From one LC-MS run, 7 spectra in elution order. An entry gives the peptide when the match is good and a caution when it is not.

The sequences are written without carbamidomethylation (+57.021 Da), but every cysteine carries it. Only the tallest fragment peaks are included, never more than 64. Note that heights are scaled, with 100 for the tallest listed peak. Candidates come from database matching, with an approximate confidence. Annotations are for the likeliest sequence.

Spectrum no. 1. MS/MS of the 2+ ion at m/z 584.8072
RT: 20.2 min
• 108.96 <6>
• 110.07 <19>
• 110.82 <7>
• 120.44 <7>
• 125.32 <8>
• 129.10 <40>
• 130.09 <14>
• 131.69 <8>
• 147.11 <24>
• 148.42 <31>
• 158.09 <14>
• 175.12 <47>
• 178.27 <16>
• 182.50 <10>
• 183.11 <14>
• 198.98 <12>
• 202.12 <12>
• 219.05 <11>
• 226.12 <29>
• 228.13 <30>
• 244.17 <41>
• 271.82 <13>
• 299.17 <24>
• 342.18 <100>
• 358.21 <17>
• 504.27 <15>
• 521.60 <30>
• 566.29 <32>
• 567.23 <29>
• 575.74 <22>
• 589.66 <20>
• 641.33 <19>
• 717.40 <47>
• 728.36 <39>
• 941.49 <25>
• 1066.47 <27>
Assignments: 147.11 y1; 504.27 y5; 641.33 y6; 728.36 y7; 941.49 y9; 228.13 b2; 342.18 b3; 129.10 y1-H2O; 130.09 y1-NH3; 110.07 imm(H)
Candidate: LNNVSHATNAK
Confidence: highly likely, 95%
Calculated monoisotopic mass: 1167.5996 Da
Precursor mass error: +0.2 ppm
Residues whose order the peaks leave open: L1-N2, A7-A10

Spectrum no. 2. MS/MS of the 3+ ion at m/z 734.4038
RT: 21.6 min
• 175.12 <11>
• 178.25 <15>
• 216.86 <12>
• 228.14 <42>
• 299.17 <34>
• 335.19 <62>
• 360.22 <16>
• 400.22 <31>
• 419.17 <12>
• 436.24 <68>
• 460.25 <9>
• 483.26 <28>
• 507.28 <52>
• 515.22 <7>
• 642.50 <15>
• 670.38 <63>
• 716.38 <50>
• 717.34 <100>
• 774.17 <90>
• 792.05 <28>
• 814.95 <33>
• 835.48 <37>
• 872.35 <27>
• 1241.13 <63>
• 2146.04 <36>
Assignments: none made
Candidate: unidentified

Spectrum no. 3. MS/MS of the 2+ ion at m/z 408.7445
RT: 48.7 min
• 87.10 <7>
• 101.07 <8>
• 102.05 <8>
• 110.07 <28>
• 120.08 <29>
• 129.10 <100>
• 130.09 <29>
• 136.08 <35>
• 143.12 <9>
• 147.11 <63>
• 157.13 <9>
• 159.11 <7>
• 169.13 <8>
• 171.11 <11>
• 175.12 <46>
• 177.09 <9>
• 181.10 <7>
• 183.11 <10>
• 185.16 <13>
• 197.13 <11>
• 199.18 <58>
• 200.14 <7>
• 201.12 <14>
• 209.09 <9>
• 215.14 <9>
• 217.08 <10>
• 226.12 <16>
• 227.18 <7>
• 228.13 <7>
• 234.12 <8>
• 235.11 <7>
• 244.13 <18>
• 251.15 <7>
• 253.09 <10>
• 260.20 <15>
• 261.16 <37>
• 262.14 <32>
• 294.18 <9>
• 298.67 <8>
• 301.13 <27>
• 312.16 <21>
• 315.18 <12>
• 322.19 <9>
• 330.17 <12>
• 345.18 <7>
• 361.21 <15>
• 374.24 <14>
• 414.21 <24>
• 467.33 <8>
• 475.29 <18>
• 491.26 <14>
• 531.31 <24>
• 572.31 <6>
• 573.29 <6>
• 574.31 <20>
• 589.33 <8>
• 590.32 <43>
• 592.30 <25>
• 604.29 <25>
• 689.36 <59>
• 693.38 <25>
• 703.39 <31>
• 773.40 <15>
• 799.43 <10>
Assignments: 147.11 y1; 261.16 y2; 374.24 y3; 475.29 y4; 590.32 y5; 703.39 y6; 227.18 b2; 129.10 y1-H2O; 130.09 y1-NH3; 244.13 y2-NH3; 572.31 y5-H2O; 573.29 y5-NH3; 199.18 a2; 312.16 internal LDT-H2O; 330.17 internal LDT
Candidate: LLDTLNK
Confidence: almost certain, 98%
Calculated monoisotopic mass: 815.4753 Da
Precursor mass error: -1.0 ppm
Residues whose order the peaks leave open: none

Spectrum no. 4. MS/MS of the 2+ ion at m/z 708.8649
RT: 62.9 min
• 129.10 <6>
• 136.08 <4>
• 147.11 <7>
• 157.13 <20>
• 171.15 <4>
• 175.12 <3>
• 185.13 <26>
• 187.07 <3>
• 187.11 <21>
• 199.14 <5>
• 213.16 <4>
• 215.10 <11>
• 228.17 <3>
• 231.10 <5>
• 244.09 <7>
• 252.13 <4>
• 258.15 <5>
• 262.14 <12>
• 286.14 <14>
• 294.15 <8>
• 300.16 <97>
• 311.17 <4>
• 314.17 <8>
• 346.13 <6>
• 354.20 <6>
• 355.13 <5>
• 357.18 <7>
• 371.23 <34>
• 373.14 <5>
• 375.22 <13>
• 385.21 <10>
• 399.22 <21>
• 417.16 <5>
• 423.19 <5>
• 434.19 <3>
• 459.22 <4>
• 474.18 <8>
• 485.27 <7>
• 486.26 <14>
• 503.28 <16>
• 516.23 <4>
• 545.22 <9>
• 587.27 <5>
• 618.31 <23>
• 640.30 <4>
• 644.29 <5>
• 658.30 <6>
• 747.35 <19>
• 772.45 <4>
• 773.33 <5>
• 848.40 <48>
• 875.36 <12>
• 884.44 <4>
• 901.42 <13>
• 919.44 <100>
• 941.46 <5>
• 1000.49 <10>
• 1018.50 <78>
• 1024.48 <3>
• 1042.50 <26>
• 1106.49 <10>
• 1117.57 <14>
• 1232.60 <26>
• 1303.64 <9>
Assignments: none made
Candidate: no confident match

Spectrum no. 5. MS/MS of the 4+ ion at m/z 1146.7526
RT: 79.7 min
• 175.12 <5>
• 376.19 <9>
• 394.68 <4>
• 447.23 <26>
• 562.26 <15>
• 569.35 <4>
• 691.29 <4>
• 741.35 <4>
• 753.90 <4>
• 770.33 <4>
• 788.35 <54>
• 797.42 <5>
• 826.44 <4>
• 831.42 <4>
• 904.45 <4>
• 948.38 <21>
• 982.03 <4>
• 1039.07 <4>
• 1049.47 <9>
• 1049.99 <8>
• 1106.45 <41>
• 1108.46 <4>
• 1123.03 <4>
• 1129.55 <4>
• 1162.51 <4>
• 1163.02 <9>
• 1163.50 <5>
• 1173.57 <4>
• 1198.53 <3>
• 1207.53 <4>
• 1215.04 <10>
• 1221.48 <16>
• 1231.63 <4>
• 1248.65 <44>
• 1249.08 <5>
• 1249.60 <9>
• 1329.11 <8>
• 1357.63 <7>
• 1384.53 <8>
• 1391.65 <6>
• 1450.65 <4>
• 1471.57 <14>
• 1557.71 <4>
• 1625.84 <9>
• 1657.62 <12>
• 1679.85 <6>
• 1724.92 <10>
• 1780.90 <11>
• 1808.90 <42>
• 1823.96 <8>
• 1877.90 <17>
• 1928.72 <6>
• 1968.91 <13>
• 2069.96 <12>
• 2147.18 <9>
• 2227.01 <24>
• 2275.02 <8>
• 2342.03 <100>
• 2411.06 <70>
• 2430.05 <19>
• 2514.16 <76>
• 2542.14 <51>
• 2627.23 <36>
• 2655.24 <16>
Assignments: none made
Candidate: unidentified

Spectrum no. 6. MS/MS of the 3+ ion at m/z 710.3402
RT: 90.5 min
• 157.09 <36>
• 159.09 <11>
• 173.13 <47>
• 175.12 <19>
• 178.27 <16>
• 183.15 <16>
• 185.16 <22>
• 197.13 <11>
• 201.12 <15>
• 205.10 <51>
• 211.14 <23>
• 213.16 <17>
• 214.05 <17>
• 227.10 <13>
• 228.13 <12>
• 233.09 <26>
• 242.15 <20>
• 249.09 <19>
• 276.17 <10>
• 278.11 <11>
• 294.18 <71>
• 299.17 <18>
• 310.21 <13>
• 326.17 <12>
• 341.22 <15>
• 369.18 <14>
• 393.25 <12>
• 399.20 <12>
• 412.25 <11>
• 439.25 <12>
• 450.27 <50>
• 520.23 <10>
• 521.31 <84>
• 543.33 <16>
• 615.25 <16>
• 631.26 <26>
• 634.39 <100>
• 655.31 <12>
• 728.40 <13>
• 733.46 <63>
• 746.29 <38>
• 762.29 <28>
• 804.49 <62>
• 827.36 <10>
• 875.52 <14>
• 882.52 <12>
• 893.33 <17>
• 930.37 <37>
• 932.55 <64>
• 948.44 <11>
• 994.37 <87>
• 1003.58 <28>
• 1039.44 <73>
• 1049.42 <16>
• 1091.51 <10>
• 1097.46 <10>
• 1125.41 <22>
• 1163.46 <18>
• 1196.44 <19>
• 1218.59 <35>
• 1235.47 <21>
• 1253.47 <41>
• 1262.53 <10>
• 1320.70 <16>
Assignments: none made
Candidate: unknown
Several fragments fit a peptide of similar m/z: TMM(+15.99)YQHADMAGAAVIAGVFK/3 at m/z 710.01, with 233.09 b2; 294.18 y2; 393.25 y3; 450.27 y4; 521.31 y5; 634.39 y6; 733.46 y7; 804.49 y8; 932.55 y10; 994.37 b8; 1253.47 b11; 1320.70 y14

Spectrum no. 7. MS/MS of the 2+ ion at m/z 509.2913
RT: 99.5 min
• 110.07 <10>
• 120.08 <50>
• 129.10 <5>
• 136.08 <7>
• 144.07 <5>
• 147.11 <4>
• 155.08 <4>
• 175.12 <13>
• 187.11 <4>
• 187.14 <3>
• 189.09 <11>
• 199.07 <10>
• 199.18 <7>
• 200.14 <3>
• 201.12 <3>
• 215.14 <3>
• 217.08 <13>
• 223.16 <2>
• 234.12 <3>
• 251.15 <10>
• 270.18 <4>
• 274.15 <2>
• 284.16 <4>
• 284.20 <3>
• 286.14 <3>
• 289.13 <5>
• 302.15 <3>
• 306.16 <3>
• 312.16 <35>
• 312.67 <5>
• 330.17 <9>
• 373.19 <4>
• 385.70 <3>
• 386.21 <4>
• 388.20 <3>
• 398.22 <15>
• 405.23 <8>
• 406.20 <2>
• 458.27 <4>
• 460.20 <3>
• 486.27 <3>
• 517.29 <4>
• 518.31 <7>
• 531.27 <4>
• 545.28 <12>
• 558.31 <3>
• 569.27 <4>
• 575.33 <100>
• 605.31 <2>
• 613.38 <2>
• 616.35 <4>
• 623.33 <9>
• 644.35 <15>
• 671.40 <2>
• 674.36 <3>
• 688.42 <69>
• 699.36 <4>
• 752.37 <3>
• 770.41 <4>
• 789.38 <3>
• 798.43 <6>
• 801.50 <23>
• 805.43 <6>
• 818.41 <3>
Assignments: 175.12 y1; 306.16 y2; 405.23 y3; 518.31 y4; 575.33 y5; 688.42 y6; 801.50 y7; 217.08 b2; 330.17 b3; 289.13 y2-NH3; 388.20 y3-NH3; 558.31 y5-NH3; 199.07 b2-H2O; 312.16 b3-H2O; 189.09 a2; 187.14 internal TL-CO; 215.14 internal TL; 270.18 internal GLV; 284.20 internal LLG
Candidate: DTLLGLVMR
Confidence: almost certain, 99%
Calculated monoisotopic mass: 1016.5689 Da
Precursor mass error: -0.8 ppm
Residues whose order the peaks leave open: D1-T2

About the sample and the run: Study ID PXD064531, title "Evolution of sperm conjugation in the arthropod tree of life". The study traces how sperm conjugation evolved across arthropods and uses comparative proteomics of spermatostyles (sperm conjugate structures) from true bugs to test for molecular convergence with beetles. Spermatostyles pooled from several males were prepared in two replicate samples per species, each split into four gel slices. Spermatostyles microdissected from seminal vesicles, sperm removed, solubilised in Laemmli buffer, separated by SDS-PAGE into 4 slices, in-gel trypsin digestion; nanoLC C18 90 min gradient on Orbitrap Fusion Lumos, data-dependent top-20 CID MS/MS. Recorded for this sample: organism: Cuerna striata; material: spermatostyles (pooled from several males); extract: SDS-PAGE gel slice, in-gel tryptic digest; fraction: gel slice 2. The digesting enzyme was trypsin. Mass spectrometer: Orbitrap Fusion Lumos.